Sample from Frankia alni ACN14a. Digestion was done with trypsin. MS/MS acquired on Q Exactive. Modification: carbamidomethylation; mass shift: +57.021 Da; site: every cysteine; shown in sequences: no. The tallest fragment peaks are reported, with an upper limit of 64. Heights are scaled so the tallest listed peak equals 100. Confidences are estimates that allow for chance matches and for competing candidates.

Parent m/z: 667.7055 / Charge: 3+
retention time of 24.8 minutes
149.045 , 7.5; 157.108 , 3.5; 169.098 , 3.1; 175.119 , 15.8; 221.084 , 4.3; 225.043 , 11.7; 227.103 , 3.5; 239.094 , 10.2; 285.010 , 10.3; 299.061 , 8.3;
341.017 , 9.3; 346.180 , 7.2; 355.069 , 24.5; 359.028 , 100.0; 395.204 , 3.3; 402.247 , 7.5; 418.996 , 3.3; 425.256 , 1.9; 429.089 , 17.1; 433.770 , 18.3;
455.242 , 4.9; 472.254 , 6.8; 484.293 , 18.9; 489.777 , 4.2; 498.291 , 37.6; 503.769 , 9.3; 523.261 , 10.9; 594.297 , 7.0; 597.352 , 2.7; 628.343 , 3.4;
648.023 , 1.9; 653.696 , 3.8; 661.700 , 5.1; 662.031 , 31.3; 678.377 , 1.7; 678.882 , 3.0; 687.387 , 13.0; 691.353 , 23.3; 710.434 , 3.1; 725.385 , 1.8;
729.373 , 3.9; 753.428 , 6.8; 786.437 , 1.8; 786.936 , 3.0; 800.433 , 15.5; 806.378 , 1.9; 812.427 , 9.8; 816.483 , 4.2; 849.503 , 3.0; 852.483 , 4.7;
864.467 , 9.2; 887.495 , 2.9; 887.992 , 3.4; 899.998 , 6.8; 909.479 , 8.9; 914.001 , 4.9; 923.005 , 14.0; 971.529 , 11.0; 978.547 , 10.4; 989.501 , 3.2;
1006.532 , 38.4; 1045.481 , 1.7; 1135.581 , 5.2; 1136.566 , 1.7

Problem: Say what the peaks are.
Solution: y1 +R = 175.119, y3 +QV = 402.247, y5 +PE = 628.343, y7 +PS = 812.427, y8 +P = 909.479, y8(2+) = 455.242, y9 +P = 1006.532, y9(2+) = 503.769, y10 +E = 1135.581, y16(2+) = 887.495, y17(2+) +A = 923.005, b6 = 597.352, b7 +L = 710.434, b8(2+) +R = 433.770, b9(2+) +E = 498.291, b13(2+) = 687.387, b15(2+) +PE = 800.433, b16(2+) +Q = 864.467, b17(2+) +V = 914.001, y1-H2O = 157.108, y9-NH3 = 989.501, b8-NH3 = 849.503, b8-NH3(2+) = 425.256, b9-NH3 = 978.547, b9-NH3(2+) = 489.777, b13-H2O(2+) = 678.377, b13-NH3(2+) = 678.882, precursor-H2O(3+) = 661.700, precursor-NH3(3+) = 662.031, int EP = 227.103, y16(2+) iso1 = 887.992

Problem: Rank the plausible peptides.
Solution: RAAVQALREPPPSPEQVR
Assignment confidence: 99%
Likely interfering peptide: ATKPYETGDETDPAGAYGR [z=3] - y3 = 395.204, y5 = 523.261, y6 = 594.297, y7 = 691.353, y8 = 806.378